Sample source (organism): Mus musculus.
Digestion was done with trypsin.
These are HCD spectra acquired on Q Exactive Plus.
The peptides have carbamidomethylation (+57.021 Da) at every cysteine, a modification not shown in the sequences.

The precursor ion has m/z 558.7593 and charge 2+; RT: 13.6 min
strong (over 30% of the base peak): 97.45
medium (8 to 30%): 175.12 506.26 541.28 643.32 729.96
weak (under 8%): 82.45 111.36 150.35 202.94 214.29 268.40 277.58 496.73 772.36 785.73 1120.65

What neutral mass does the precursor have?
Take the m/z, subtract 1.00728, multiply what remains by 2, and you get 1115.504 Da.

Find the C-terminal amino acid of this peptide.
It is arginine (R).

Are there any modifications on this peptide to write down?
No modification to report.

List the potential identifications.
LCAEHGHHR
Assignment confidence: confident, 99%

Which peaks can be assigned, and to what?
175.12: y1
506.26: y4
643.32: y5
772.36: y6

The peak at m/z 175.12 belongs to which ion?
At m/z 175.12: y1, corresponding to the last residue (R), charge 1+.

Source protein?
Vacuolar protein sorting-associated protein 18 homolog (Vps18, Q8R307), residues 703 to 711.

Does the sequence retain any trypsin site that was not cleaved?
No, none.